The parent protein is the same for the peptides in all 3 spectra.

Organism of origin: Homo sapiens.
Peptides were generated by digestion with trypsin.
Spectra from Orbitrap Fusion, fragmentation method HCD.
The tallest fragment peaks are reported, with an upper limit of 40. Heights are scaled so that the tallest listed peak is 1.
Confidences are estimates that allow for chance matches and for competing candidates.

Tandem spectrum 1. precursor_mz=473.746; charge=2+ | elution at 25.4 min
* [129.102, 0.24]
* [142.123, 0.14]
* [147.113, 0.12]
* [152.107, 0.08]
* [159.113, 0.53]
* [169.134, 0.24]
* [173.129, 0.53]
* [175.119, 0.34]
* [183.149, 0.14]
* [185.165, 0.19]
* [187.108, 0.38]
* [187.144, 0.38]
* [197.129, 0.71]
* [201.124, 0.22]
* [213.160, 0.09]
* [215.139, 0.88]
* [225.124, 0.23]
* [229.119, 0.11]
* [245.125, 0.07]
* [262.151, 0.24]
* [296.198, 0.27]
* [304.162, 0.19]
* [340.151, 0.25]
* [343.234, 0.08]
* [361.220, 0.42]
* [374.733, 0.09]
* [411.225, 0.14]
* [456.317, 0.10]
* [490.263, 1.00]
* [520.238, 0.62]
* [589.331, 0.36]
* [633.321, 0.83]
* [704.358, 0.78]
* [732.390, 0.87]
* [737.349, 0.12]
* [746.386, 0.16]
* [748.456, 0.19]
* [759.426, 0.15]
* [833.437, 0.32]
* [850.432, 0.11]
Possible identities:
#1 ELDVEVSR	99%
Marked peaks: 175.12 = y1; 262.15 = y2; 361.22 = y3; 490.26 = y4; 589.33 = y5; 704.36 = y6; 245.13 = y2-NH3; 225.12 = b2-H2O; 340.15 = b3-H2O; 215.14 = a2
Looks chimeric with: LTVLSEER (2+, m/z 473.76): 304.16 = y2; 520.24 = y4; 633.32 = y5; 732.39 = y6; 833.44 = y7

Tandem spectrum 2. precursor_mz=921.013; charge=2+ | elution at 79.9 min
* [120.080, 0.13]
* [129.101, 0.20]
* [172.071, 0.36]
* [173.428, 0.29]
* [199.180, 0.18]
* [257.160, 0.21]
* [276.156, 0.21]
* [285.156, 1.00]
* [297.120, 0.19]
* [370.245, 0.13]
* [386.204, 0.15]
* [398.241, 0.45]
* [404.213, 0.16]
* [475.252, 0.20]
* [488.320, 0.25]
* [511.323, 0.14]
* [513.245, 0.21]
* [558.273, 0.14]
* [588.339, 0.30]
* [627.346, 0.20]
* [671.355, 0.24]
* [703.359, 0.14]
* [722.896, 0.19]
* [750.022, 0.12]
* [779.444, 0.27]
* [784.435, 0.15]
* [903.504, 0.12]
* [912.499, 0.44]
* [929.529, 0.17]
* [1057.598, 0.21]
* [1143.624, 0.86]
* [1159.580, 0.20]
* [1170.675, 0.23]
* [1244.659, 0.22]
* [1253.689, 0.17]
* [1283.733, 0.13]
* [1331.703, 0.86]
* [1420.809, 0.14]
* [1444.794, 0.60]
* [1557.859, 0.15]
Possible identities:
#1 KYEHLLQLLDLAQEK	99%
Marked peaks: 276.16 = y2; 404.21 = y3; 475.25 = y4; 588.34 = y5; 703.36 = y6; 929.53 = y8; 1057.60 = y9; 1170.68 = y10; 1283.73 = y11; 1420.81 = y12; 558.27 = b4; 671.36 = b5; 784.44 = b6; 912.50 = b7; 1253.69 = b10; 627.35 = b10++; 129.10 = y1-H2O; 386.20 = y3-H2O

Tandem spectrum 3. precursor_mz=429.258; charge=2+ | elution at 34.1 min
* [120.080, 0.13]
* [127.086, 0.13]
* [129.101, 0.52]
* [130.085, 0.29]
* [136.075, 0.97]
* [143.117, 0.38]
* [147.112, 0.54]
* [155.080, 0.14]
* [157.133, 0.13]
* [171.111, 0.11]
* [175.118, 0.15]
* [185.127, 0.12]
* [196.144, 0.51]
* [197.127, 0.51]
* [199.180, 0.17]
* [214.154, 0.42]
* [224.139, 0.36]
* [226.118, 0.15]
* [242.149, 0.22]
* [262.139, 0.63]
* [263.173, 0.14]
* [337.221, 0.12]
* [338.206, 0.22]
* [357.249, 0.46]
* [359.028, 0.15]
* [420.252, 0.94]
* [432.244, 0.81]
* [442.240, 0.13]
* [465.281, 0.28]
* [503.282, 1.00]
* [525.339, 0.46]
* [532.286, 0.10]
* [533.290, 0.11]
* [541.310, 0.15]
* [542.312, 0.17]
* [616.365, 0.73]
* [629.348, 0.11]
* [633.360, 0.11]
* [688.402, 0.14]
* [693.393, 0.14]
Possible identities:
#1 QLLAGLDK	99%
Marked peaks: 147.11 = y1; 262.14 = y2; 432.24 = y4; 503.28 = y5; 616.37 = y6; 242.15 = b2; 129.10 = y1-H2O; 130.09 = y1-NH3; 224.14 = b2-H2O; 337.22 = b3-H2O; 338.21 = b3-NH3; 465.28 = b5-H2O; 693.39 = b7-H2O; 214.15 = a2; 420.25 = precursor-H2O++; 143.12 = int. GL-CO; 157.13 = int. LA-CO; 171.11 = int. GL; 185.13 = int. LA

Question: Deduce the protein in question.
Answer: Periplakin (PPL, O60437).